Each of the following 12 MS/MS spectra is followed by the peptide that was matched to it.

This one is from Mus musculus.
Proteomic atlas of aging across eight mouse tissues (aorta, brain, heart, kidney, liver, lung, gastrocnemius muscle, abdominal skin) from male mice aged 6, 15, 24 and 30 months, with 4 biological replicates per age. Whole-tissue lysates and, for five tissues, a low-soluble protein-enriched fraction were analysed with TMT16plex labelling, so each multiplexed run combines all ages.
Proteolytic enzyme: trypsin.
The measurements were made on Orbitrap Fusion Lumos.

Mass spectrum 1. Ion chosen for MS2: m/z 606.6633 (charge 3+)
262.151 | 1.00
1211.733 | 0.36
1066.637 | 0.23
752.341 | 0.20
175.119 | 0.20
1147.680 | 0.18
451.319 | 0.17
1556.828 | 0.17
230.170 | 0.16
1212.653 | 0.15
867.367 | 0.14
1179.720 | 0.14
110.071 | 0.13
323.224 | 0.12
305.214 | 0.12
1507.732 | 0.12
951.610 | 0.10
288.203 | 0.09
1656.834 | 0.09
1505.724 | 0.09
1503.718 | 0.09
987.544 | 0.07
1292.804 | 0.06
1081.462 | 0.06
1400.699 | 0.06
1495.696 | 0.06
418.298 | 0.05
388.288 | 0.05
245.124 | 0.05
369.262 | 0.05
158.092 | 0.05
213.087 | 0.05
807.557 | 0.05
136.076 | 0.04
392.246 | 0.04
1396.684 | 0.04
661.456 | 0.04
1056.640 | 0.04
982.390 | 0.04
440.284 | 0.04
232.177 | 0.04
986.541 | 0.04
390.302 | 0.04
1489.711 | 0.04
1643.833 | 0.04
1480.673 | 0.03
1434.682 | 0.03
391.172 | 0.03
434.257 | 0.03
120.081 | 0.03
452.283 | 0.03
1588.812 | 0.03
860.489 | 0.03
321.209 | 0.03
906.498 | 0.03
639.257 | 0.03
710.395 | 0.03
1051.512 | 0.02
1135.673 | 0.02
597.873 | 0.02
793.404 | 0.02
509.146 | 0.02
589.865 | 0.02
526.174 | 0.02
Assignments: 158.09: y1-NH3; 175.12: y1; 245.12: y2-NH3; 262.15: y2; 305.21: whole tag; 369.26: b1++; 509.15: y4-NH3; 526.17: y4; 639.26: y5; 752.34: y6; 867.37: y7; 951.61: b3; 982.39: y8; 1066.64: b4; 1081.46: y9; 1179.72: b5; 1292.80: b6; 1556.83: b8
Proposed sequence: [+304.2071]-K[+304.2071]VDDIIC[+45.9877]DSR
How sure: 90%
Protein's organism: Mus musculus

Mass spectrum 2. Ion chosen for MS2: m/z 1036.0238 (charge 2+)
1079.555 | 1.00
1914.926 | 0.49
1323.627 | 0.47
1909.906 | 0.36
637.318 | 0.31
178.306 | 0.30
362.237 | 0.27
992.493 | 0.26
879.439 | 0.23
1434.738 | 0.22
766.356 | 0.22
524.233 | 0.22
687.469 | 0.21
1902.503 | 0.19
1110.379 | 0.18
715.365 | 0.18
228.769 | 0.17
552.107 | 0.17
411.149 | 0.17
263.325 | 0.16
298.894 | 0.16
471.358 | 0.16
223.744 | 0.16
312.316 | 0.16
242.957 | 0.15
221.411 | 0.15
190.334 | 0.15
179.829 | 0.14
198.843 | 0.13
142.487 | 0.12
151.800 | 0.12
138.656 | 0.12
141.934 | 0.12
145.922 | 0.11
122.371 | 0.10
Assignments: 362.24: b1; 411.15: y3; 524.23: y4; 637.32: y5; 766.36: y6; 879.44: y7; 992.49: b7; 1079.56: y9; 1323.63: y11; 1434.74: b11
Proposed sequence: [+304.2071]-GLGTDEDSLIEIIC[+45.9877]SR
How sure: 90%
Protein's organism: Mus musculus

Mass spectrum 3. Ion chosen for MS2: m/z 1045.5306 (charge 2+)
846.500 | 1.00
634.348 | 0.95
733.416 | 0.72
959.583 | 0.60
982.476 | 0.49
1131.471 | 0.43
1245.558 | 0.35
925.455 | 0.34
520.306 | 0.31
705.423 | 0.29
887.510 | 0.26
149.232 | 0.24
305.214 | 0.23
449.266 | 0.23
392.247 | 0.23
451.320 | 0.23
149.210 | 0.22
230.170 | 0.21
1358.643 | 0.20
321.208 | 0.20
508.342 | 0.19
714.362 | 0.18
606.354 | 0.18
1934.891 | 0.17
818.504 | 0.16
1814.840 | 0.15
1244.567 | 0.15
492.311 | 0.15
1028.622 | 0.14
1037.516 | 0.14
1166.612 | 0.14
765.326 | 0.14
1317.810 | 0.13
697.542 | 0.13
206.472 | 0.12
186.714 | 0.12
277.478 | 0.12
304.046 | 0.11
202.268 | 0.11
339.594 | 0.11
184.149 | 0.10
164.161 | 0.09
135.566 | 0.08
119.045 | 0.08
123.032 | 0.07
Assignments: 305.21: whole tag; 392.25: b1; 449.27: b2; 451.32: y1; 492.31: a3; 508.34: y2; 520.31: b3; 606.35: a4; 634.35: b4; 705.42: a5; 714.36: y4; 733.42: b5; 818.50: a6; 846.50: b6; 925.46: y6; 959.58: b7; 982.48: y7; 1131.47: y8; 1244.57: y9
Proposed sequence: [+304.2071]-SGANVLIC[+45.9877]GPNGC[+45.9877]GK[+304.2071]
How sure: 90%
Protein's organism: Mus musculus

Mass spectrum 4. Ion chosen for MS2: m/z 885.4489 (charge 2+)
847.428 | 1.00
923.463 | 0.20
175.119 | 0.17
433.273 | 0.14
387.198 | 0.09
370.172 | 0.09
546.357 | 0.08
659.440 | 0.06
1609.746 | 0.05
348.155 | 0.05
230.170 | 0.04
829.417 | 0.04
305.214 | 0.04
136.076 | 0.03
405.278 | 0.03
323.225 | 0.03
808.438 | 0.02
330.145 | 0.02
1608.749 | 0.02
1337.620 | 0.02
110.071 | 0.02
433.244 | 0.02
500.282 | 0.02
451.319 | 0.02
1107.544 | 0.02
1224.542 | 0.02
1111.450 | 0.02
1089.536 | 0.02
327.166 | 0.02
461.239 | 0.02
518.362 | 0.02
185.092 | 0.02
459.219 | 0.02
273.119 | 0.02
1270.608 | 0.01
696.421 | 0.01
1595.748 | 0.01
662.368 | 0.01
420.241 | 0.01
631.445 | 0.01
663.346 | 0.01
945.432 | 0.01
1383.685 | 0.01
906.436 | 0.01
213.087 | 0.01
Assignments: 136.08: immonium Y; 175.12: y1; 185.09: internal-PS; 213.09: internal-DP; 273.12: y2-NH3; 305.21: whole tag; 330.15: internal-PSY-H2O; 348.16: internal-PSY; 370.17: y3-NH3; 387.20: y3; 405.28: a1; 433.27: b1; 461.24: internal-PSYI; 500.28: y4; 518.36: a2; 546.36: b2; 631.45: a3; 659.44: b3; 663.35: y5; 808.44: b4; 829.42: y7-H2O; 847.43: y7; 906.44: b5-NH3; 923.46: b5; 945.43: y8-NH3; 1089.54: b7-H2O; 1107.54: b7; 1111.45: y9; 1224.54: y10; 1270.61: b8; 1337.62: y11; 1383.69: b9
Proposed sequence: [+304.2071]-QLIC[+45.9877]DPSYIPDR
How sure: 90%
Protein's organism: Mus musculus

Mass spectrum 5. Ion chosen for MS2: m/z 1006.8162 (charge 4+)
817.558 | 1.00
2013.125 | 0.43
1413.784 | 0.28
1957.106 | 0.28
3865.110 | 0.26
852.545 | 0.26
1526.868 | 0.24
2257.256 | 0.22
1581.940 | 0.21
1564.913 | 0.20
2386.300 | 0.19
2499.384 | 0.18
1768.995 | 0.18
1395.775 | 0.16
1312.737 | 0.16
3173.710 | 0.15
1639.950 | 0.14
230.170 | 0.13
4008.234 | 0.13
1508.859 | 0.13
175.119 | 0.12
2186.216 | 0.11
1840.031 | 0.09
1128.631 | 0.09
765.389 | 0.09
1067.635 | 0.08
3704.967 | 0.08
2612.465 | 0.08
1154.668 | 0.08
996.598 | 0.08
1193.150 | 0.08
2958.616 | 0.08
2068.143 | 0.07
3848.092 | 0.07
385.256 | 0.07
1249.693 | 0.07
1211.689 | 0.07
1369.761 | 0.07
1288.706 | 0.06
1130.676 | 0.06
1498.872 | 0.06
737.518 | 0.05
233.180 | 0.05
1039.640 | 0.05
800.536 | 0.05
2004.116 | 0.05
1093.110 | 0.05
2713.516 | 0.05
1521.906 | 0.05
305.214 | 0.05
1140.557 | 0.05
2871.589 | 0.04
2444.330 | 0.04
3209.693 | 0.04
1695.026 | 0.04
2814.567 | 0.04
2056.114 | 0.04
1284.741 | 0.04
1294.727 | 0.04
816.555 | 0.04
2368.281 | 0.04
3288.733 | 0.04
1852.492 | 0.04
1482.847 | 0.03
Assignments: 175.12: y1; 305.21: whole tag; 385.26: y3; 737.52: b1; 800.54: y4-NH3; 817.56: y4; 852.55: b2; 996.60: b4; 1039.64: a5; 1067.64: b5; 1093.11: y16++; 1128.63: y17++; 1130.68: y7; 1154.67: b6; 1193.15: y18++; 1211.69: b7; 1249.69: y19++; 1284.74: a8; 1294.73: b8-H2O; 1312.74: b8; 1395.78: b9-H2O; 1413.78: b9; 1498.87: a10; 1508.86: b10-H2O; 1526.87: b10; 1564.91: y11-NH3; 1581.94: y11; 1639.95: b11; 1695.03: y12; 1769.00: b12; 1840.03: b13; 1957.11: y14; 2068.14: b15; 2368.28: y18-NH3
Proposed sequence: [+304.2071]-K[+304.2071]DGSASGTTLLEALDC[+45.9877]ILPPTRPTDK[+304.2071]PLR
How sure: 90%
Protein's organism: Mus musculus

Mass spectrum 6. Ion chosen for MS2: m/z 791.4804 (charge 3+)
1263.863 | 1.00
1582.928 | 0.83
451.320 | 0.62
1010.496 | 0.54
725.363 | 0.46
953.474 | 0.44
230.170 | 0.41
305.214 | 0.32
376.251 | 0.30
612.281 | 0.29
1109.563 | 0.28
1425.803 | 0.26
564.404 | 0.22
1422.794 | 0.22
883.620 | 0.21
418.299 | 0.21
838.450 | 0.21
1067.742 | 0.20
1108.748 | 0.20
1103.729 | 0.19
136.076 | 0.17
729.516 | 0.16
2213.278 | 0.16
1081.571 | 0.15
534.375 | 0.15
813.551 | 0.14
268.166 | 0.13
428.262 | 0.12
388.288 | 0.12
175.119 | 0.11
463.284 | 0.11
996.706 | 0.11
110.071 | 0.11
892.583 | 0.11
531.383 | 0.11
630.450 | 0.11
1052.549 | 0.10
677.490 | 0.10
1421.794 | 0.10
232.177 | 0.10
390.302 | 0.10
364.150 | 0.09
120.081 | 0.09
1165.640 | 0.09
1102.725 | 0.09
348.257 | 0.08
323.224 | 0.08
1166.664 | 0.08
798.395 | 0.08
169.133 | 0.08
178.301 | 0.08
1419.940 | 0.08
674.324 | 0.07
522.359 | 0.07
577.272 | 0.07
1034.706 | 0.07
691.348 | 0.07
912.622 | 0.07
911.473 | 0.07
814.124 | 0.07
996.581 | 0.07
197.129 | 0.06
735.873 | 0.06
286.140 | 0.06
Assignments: 169.13: internal-VP-CO; 197.13: internal-VP; 268.17: internal-PVA; 286.14: internal-LDG; 305.21: whole tag; 348.26: a1; 376.25: b1; 451.32: y1; 463.28: b2; 534.38: y4++; 612.28: b3; 725.36: b4; 813.55: internal-PVALK[+304.2071]; 838.45: b5; 883.62: y2; 953.47: b6; 996.71: y3; 1010.50: b7; 1067.74: y4; 1081.57: a8; 1109.56: b8; 1263.86: y6
Proposed sequence: [+304.2071]-ASC[+45.9877]LLDGVPVALK[+304.2071]K[+304.2071]
How sure: 90%

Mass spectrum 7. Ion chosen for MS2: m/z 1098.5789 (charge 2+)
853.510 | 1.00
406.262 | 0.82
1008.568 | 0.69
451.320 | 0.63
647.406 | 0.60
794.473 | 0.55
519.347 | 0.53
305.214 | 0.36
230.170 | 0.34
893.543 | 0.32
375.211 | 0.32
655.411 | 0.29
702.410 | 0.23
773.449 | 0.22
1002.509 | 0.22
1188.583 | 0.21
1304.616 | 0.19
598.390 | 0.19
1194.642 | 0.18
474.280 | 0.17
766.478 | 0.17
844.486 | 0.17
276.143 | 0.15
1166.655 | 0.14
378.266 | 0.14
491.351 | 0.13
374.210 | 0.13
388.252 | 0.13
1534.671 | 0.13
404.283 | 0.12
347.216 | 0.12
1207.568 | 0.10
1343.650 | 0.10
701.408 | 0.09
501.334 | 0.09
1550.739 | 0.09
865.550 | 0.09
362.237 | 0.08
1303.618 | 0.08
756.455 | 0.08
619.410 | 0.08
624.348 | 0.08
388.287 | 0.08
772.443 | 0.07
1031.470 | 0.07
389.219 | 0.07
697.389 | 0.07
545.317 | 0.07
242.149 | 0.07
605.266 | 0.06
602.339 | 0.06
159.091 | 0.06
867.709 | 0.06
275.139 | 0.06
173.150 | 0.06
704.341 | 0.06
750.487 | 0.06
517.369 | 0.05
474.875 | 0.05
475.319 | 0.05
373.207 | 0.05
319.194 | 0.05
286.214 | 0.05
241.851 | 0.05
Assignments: 159.09: immonium W; 242.15: internal-IQ; 305.21: whole tag; 378.27: a1; 389.22: internal-IQF; 406.26: b1; 451.32: y1; 491.35: a2; 501.33: b2-H2O; 519.35: b2; 598.39: y2; 619.41: a3; 647.41: b3; 655.41: y3; 756.46: y4; 766.48: a4; 794.47: b4; 853.51: y5; 865.55: a5; 893.54: b5; 1002.51: y6; 1008.57: b6; 1166.66: a7; 1188.58: y7; 1194.64: b7; 1303.62: y8; 1343.65: b8
Proposed sequence: [+304.2071]-TIQFVDWC[+45.9877]PTGFK[+304.2071]
How sure: 90%

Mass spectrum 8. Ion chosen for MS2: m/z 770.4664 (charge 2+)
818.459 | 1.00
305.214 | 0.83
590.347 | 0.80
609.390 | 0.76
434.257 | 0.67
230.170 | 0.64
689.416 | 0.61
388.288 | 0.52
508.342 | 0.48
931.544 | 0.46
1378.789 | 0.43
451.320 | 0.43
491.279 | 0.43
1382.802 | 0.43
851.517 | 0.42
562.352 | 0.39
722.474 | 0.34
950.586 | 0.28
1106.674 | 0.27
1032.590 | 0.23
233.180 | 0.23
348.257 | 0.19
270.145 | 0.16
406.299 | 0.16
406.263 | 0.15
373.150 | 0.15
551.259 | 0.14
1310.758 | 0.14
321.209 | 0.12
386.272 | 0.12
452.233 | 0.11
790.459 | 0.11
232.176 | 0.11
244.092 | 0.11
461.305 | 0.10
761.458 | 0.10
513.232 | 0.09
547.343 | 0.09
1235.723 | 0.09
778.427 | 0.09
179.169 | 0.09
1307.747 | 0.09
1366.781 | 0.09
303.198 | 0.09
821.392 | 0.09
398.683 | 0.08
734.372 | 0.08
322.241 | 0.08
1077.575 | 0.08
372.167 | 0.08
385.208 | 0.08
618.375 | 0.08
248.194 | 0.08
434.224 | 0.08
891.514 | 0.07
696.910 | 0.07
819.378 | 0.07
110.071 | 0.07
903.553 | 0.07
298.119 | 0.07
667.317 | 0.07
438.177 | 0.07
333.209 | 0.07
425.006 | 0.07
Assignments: 305.21: whole tag; 385.21: internal-GVVE; 406.26: a1; 434.26: b1; 451.32: y1; 491.28: b2; 508.34: y2; 562.35: a3; 590.35: b3; 609.39: y3; 689.42: b4; 722.47: y4; 761.46: p-H2O++; 790.46: a5; 818.46: b5; 851.52: y5; 903.55: a6; 931.54: b6; 950.59: y6; 1032.59: b7; 1106.67: y8
Proposed sequence: [TMTpro]-EGVVEITGK[TMTpro]
How sure: 99%
PTMs: a TMTpro tag on the N-terminus and a TMTpro tag on K9; Monoisotopic mass: 1538.9165 Da; Error: +1.1 ppm; Protein's organism: Mus musculus; Residues whose order the peaks leave open: none

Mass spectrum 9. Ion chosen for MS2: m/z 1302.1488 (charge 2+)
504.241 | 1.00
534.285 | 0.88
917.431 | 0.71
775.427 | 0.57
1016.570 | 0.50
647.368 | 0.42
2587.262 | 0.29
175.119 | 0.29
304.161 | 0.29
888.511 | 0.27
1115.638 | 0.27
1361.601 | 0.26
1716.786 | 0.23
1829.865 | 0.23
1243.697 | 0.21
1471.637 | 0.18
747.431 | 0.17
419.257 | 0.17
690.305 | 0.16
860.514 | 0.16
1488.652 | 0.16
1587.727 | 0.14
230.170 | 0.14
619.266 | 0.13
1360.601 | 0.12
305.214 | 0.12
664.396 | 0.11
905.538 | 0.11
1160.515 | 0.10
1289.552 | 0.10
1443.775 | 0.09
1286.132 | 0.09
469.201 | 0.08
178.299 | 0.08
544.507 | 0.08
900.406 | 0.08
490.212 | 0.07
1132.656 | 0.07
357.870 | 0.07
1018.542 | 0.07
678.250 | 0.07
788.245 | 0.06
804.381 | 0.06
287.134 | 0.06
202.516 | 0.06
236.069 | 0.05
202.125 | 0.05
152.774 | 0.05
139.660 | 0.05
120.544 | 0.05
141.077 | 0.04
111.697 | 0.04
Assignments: 175.12: y1; 287.13: y2-NH3; 304.16: y2; 305.21: whole tag; 419.26: b1; 504.24: y4; 534.29: b2; 619.27: y5; 647.37: b3; 690.31: y6; 747.43: a4; 775.43: b4; 860.51: a5; 888.51: b5; 900.41: y8-NH3; 917.43: y8; 1016.57: b6; 1115.64: b7; 1160.52: y10; 1243.70: b8; 1289.55: y11; 1360.60: y12; 1443.78: b10; 1471.64: y13-NH3; 1488.65: y13; 1587.73: y14
Proposed sequence: [TMTpro]-NDLQLQVQAEQDNLADAEER
How sure: 99%
PTMs: a TMTpro tag on the N-terminus; Monoisotopic mass: 2602.2795 Da; Error: +1.3 ppm; Protein's organism: Mus musculus; Residues whose order the peaks leave open: Q11-D12, N13-L14, A17-E18

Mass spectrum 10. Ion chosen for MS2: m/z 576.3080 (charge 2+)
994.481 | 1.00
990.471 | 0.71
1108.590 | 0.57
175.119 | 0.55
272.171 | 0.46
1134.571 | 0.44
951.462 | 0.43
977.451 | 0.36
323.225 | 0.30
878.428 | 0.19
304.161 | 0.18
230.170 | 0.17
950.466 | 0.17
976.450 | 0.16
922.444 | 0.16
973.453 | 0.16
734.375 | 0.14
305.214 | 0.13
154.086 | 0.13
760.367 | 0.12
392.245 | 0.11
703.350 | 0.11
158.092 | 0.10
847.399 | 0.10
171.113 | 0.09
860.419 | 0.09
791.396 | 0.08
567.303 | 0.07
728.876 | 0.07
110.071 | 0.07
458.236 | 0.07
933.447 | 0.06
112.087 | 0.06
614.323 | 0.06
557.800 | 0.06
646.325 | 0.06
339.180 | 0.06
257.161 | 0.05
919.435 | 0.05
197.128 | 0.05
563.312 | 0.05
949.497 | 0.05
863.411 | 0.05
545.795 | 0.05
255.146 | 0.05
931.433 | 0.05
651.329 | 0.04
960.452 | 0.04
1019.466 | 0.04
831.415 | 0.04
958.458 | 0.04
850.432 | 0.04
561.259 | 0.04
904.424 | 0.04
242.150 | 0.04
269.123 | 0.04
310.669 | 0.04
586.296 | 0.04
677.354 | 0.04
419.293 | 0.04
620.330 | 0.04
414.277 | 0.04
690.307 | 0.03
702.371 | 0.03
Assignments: 112.09: immonium R-NH3; 158.09: y1-NH3; 175.12: y1; 257.16: y2-NH3; 305.21: whole tag; 392.25: b1; 458.24: y5-NH3; 563.31: b4; 567.30: p-H2O++; 620.33: b5; 646.33: y8; 677.35: b6; 703.35: y9; 734.38: b7; 760.37: y10; 791.40: b8; 850.43: a9; 860.42: b9-H2O; 878.43: b9
Proposed sequence: [TMTpro]-SGGGGGGGSVR
How sure: 99%
PTMs: a TMTpro tag on the N-terminus; Monoisotopic mass: 1150.6015 Da; Error: -0.1 ppm; Protein's organism: Mus musculus; Residues whose order the peaks leave open: none

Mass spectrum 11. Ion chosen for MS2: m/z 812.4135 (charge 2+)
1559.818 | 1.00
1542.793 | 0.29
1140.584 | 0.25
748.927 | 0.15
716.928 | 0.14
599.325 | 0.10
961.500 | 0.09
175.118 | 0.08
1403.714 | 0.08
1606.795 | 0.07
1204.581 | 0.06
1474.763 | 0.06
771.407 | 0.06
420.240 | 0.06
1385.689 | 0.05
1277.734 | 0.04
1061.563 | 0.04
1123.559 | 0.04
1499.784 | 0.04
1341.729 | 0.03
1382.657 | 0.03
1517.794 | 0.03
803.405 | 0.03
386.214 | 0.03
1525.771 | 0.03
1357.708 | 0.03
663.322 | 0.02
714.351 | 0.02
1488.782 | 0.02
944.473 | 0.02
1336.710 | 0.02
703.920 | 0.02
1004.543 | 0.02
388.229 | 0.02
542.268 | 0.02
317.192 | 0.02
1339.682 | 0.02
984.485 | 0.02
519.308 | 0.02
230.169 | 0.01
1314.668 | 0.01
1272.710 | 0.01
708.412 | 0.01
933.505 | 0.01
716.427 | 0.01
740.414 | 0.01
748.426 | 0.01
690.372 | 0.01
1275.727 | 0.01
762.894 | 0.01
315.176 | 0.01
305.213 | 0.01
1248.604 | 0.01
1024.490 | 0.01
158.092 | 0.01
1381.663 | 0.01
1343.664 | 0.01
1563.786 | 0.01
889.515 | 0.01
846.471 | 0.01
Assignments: 158.09: y1-NH3; 175.12: y1; 305.21: whole tag; 317.19: y3; 388.23: y4; 420.24: b1; 519.31: b2; 599.33: y6-CH4SO; 663.32: y6; 690.37: b4; 714.35: y7-CH4SO; 803.41: p-H2O++; 846.47: b5; 933.51: a6; 944.47: b6-NH3; 961.50: b6; 1140.58: y11-CH4SO; 1204.58: y11; 1314.67: b10-CH4SO
Proposed sequence: [TMTpro]-DVGNRDQM[Oxidation]AAAR
How sure: 90%
PTMs: a TMTpro tag on the N-terminus and oxidation on M8; Monoisotopic mass: 1622.8119 Da; Error: +0.3 ppm; Protein's organism: Mus musculus; Residues whose order the peaks leave open: G3-N4, Q7-M8

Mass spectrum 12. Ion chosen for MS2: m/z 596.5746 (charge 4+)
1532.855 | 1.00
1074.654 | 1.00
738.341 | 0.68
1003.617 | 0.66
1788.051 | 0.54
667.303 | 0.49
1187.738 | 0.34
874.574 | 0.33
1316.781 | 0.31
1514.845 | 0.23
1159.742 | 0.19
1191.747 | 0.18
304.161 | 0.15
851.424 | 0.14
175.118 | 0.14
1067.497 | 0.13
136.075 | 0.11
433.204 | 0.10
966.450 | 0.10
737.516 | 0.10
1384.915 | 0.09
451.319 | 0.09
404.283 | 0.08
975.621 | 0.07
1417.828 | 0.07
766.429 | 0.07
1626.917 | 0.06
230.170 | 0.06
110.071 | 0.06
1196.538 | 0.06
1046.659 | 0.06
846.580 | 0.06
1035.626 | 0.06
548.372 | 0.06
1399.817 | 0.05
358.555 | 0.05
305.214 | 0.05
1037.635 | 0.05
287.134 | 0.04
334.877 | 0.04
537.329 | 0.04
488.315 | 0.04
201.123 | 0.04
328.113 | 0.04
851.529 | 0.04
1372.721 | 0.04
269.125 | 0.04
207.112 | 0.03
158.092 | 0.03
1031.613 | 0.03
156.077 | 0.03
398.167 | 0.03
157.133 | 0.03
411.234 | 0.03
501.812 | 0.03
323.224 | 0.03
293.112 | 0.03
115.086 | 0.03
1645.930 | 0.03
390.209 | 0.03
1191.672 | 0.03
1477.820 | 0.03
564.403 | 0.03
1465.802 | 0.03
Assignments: 110.07: immonium H; 136.08: immonium Y; 158.09: y1-NH3; 175.12: y1; 287.13: y2-NH3; 293.11: internal-YE; 304.16: y2; 305.21: whole tag; 433.20: y3; 667.30: y5; 737.52: b1; 738.34: y6; 846.58: a2; 851.42: y7; 874.57: b2; 966.45: y8; 975.62: a3; 1003.62: b3; 1046.66: a4; 1067.50: y9; 1074.65: b4; 1159.74: a5; 1187.74: b5; 1196.54: y10; 1316.78: b6; 1399.82: b7-H2O; 1417.83: b7; 1514.85: b8-H2O; 1532.86: b8; 1645.93: b9
Proposed sequence: [TMTpro]-K[TMTpro]HEAIETDIAAYEER
How sure: 99%
PTMs: a TMTpro tag on the N-terminus and a TMTpro tag on K1; Monoisotopic mass: 2382.2676 Da; Error: +0.7 ppm; Protein's organism: Mus musculus; Residues whose order the peaks leave open: A11-Y12